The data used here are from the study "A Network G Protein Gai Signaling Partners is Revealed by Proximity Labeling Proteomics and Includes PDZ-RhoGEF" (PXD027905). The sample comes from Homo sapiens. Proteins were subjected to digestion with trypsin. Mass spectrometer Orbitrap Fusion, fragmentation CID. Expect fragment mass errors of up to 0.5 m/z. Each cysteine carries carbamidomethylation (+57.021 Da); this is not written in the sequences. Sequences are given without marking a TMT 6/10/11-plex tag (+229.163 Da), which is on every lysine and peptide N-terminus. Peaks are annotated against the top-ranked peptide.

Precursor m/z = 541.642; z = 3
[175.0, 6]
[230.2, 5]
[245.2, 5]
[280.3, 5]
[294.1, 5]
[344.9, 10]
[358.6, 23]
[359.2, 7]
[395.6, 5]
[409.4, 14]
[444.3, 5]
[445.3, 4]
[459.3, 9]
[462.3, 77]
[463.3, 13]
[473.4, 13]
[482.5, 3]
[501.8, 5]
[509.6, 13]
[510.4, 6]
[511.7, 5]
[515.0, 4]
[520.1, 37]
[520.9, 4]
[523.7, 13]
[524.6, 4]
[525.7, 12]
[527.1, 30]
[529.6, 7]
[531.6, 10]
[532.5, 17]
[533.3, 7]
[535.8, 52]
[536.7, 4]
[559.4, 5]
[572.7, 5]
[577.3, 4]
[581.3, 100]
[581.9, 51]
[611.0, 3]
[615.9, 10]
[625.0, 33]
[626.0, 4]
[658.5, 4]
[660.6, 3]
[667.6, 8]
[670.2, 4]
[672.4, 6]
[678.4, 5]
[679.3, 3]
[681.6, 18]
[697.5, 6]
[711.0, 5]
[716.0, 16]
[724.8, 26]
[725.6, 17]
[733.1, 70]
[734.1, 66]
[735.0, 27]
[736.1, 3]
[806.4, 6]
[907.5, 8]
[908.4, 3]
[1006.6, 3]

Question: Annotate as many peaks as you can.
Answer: 175.0 y1 +R | 462.3 y4 +SIS | 577.3 y5 +D | 678.4 y6 +T | 806.4 y7 +Q | 907.5 y8 +T | 358.6 b2++ +KE | 409.4 b3++ +T | 473.4 b4++ +Q | 523.7 b5++ +T | 581.3 b6++ +D | 625.0 b7++ +S | 681.6 b8++ +I | 724.8 b9++ +S | 245.2 y2-NH3 | 444.3 y4-H2O | 615.9 b7-H2O++ | 716.0 b9-H2O++ | 559.4 a1 | 535.8 prec-H2O+++ | 463.3 y4 iso1 | 679.3 y6 iso1 | 908.4 y8 iso1

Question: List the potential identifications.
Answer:
1) KETQTDSISR (confidence 99%)

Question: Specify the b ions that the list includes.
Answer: b2, b3, b4, b5, b6, b7, b8 and b9.

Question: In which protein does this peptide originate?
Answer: Protein phosphatase 1 regulatory subunit 12A (PPP1R12A, O14974), residues 880 to 889.

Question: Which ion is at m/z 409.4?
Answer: The peak at m/z 409.4 is the ion b3++, which here means the first 3 residues (KET), charge 2+.

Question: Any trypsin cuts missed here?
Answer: Cleavage did not occur after K1; the total is 1.